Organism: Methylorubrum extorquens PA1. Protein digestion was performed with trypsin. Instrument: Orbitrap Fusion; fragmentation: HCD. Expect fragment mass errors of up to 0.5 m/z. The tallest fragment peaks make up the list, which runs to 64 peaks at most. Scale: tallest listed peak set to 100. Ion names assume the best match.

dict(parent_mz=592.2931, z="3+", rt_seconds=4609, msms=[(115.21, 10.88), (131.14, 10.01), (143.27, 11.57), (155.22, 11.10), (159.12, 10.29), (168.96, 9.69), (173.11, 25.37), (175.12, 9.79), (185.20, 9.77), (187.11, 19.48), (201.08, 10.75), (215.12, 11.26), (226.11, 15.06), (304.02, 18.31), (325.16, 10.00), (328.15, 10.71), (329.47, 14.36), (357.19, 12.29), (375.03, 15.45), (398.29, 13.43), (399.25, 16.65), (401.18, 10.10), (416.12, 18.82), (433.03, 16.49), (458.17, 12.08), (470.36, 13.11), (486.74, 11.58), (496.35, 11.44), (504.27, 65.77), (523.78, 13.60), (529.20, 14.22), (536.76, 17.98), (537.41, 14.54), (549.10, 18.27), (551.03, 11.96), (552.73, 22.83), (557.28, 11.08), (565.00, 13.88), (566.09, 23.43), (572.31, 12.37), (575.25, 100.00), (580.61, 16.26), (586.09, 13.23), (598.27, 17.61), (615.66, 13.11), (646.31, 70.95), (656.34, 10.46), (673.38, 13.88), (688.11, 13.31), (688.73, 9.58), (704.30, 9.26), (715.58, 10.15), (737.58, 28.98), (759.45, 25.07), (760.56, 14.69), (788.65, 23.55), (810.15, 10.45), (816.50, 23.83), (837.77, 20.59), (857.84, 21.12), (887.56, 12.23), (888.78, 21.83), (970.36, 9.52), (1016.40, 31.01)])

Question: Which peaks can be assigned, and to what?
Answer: 175.12 [y1]; 304.02 [y2]; 433.03 [y3]; 504.27 [y4]; 575.25 [y5]; 646.31 [y6]; 759.45 [y7]; 580.61 [y11^2]; 173.11 [b2]; 375.03 [b4]; 816.50 [b9]; 887.56 [b10]; 1016.40 [b11]; 557.28 [y5-H2O]; 226.11 [b3-H2O]; 357.19 [b4-H2O]; 598.27 [b7-H2O]; 760.56 [y7 iso1]

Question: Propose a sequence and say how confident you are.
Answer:
1) ATAMLGAAEAELAAAEER, 0.99

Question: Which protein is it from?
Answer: ATP-binding protein Uup (uup, A0AAX3W9Y0), residues 577 to 594; the same sequence is also encoded elsewhere (other genes: 1).

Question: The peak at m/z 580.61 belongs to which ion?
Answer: That peak, m/z 580.61, is y11^2: the last 11 residues (AEAELAAAEER), charge 2+.

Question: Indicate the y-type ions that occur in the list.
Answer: y1, y2, y3, y4, y5, y6, y7 and y11.